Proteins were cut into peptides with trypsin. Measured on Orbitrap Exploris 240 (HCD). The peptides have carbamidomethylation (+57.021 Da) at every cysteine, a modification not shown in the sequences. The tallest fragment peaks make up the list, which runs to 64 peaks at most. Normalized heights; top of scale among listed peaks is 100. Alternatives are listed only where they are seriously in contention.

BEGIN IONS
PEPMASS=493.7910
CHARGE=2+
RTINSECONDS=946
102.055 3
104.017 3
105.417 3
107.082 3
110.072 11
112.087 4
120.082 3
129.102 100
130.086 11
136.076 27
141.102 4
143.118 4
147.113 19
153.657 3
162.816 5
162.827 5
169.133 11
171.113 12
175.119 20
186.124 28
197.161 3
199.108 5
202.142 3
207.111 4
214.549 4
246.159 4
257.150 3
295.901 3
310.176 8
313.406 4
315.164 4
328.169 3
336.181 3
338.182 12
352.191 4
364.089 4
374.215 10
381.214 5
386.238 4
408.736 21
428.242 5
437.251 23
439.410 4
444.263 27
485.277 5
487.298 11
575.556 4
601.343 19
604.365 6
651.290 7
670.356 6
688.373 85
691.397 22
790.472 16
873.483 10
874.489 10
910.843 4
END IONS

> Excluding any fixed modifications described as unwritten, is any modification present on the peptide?
Nope.

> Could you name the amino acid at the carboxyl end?
Arginine, R.

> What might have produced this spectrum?
LGKSNIQAR
Confidence in the match: secure

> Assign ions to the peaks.
175.119 (y1+), 246.159 (y2+), 374.215 (y3+), 487.298 (y4+), 601.343 (y5+), 688.373 (y6+), 408.736 (y7++), 873.483 (y8+), 437.251 (y8++), 171.113 (b2+), 386.238 (b4+), 670.356 (y6-H2O+), 336.181 (y6-NH3++), 428.242 (y8-H2O++), 143.118 (a2+), 485.277 (parent-NH3++), 315.164 (int SNI), 112.087 (imm. R-NH3), 874.489 (y8+ 13C)